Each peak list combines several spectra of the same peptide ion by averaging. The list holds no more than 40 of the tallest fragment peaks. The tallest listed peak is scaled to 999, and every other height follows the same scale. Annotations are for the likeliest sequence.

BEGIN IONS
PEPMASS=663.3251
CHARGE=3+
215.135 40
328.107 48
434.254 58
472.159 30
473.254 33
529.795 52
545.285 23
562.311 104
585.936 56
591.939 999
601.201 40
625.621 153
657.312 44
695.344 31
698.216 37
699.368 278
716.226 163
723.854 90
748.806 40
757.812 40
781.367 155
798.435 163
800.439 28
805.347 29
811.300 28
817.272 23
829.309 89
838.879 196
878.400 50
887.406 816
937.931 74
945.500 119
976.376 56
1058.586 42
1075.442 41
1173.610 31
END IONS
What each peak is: 434.254 y4 | 562.311 y5 +Q | 699.368 y6 +H | 798.435 y7 +V | 945.500 y8 +F | 473.254 y8(2+) | 1058.586 y9 +L | 529.795 y9(2+) | 1173.610 y10 +D | 695.344 y12(2+) +SE | 723.854 y13(2+) +G | 781.367 y14(2+) +D | 838.879 y15(2+) +D | 887.406 y16(2+) +P | 591.939 y16(3+) | 937.931 y17(2+) +T | 625.621 y17(3+) | 215.135 b2 +IT | 545.285 y5-17 | 878.400 y16-18(2+) | 657.312 precursor-18(3+) | 328.107 internal PDD | 472.159 internal PDDGS | 601.201 internal PDDGSE
Interpretation: ITPDDGSEDLFVHQSSIK
Estimated confidence: very high, 99%
Bonds covered: 13 of 17; Residues the ladder does not order: S7-E8, S15-K18

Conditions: Source organism: Zea mays. The technique used to fragment the peptides was CID.